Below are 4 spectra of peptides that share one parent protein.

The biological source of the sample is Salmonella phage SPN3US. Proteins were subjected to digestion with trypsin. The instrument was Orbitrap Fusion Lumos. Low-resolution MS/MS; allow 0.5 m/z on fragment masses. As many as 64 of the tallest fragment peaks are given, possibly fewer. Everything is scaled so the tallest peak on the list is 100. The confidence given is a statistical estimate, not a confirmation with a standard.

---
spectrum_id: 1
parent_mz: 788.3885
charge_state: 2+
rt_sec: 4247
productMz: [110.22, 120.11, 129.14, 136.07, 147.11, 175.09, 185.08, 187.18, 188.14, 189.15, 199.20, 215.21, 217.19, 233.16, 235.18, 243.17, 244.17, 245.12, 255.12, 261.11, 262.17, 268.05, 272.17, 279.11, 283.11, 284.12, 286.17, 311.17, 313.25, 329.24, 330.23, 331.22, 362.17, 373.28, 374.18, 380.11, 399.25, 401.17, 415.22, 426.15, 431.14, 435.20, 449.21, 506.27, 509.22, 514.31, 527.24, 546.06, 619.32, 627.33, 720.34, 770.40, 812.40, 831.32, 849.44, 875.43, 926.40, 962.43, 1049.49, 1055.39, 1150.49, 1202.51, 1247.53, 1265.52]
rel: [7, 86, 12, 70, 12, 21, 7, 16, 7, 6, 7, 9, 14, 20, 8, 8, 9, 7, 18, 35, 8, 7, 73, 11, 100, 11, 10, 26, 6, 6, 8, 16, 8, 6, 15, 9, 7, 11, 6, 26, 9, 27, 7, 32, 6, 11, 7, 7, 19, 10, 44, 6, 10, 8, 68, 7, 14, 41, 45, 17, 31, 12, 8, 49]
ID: FYDTSLETLAYPR
Estimated confidence: 99%
Matched peaks: 175.09 y1; 272.17 y2; 435.20 y3; 506.27 y4; 619.32 y5; 720.34 y6; 849.44 y7; 962.43 y8; 1049.49 y9; 1150.49 y10; 1265.52 y11; 311.17 b2; 426.15 b3; 527.24 b4; 255.12 y2-17; 831.32 y7-18; 1247.53 y11-18; 509.22 b4-18; 283.11 a2; 136.07 immonium Y

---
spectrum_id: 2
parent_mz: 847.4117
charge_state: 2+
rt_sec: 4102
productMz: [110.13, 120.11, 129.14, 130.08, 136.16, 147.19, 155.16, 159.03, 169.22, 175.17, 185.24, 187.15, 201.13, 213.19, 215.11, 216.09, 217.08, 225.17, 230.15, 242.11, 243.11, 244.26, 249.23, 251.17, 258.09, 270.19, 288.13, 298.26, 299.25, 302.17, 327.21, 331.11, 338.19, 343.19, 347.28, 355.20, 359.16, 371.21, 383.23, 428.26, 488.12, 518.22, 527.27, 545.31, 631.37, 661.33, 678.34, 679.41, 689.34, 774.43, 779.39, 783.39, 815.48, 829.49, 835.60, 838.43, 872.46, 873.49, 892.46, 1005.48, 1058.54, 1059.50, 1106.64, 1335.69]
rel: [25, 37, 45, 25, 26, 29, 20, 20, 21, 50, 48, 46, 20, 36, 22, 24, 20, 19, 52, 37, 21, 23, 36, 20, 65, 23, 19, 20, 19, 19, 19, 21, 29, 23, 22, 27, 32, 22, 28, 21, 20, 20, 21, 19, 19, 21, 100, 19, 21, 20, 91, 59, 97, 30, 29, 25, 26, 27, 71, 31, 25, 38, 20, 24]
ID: AWTGGDTLLTPNEYR
Estimated confidence: 99%
Matched peaks: 175.17 y1; 338.19 y2; 678.34 y5; 779.39 y6; 892.46 y7; 1005.48 y8; 1106.64 y9; 1335.69 y12; 258.09 b2; 359.16 b3; 689.34 b7; 230.15 a2; 331.11 a3; 774.43 a8; 661.33 y5-17 or a7; 838.43 precursor-18^2+; 136.16 immonium Y; 159.03 immonium W; 679.41 y5 M+1

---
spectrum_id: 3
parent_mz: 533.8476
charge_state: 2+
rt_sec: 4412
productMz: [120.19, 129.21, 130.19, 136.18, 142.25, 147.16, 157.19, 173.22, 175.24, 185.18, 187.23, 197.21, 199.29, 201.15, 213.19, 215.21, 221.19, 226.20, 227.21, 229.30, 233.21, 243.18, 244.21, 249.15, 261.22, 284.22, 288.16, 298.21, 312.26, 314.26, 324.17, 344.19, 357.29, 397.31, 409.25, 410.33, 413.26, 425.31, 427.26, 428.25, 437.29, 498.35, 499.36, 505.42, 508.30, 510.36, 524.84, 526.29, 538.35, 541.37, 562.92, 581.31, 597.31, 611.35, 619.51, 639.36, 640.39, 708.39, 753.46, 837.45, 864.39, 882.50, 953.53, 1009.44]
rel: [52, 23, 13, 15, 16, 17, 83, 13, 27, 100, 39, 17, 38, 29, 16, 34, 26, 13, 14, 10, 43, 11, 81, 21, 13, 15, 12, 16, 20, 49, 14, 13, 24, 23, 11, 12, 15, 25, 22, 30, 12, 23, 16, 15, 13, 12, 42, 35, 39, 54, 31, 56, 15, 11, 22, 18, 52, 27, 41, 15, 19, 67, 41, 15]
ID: LAELVLALPK
Estimated confidence: 99%
Matched peaks: 147.16 y1; 244.21 y2; 357.29 y3; 428.25 y4; 541.37 y5; 640.39 y6; 753.46 y7; 882.50 y8; 953.53 y9; 185.18 b2; 314.26 b3; 427.26 b4; 526.29 b5; 639.36 b6; 226.20 y2-18; 409.25 b4-18; 508.30 b5-18; 157.19 a2; 611.35 a6; 524.84 precursor-18^2+

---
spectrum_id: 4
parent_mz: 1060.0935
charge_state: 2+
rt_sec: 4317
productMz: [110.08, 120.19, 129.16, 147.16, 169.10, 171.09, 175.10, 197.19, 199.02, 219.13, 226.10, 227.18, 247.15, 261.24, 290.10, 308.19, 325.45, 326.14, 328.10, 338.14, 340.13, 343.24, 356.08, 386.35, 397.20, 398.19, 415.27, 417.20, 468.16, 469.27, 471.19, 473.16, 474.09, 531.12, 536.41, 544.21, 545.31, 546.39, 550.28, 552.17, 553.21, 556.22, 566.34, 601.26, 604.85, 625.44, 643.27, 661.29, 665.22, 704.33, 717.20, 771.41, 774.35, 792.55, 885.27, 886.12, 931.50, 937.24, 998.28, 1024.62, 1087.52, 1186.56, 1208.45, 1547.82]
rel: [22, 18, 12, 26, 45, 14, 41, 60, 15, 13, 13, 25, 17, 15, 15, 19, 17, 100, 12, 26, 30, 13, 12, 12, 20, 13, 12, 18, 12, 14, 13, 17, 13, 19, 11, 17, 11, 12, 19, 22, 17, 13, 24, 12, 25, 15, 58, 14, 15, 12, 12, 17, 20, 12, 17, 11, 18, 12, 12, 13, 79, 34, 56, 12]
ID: FVPVEPEIPIINKPQDGVK
Estimated confidence: 99%
Matched peaks: 147.16 y1; 546.39 y5; 643.27 y6; 771.41 y7; 885.27 y8; 998.28 y9; 556.22 y10^2+; 1208.45 y11; 604.85 y11^2+; 661.29 y12^2+; 1547.82 y14; 774.35 y14^2+; 937.24 y17^2+; 247.15 b2; 129.16 y1-18; 326.14 b3-18; 219.13 a2; 415.27 a4; 544.21 a5; 886.12 y8 M+1

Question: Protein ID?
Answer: Putative virion structural protein 6 (SPN3US_0062, G5DEF5).

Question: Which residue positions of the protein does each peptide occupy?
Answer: FVPVEPEIPIINKPQDGVK (12-30), AWTGGDTLLTPNEYR (199-213), FYDTSLETLAYPR (233-245), LAELVLALPK (424-433).

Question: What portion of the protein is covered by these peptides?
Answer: 57 of 451 residues, which is 13%.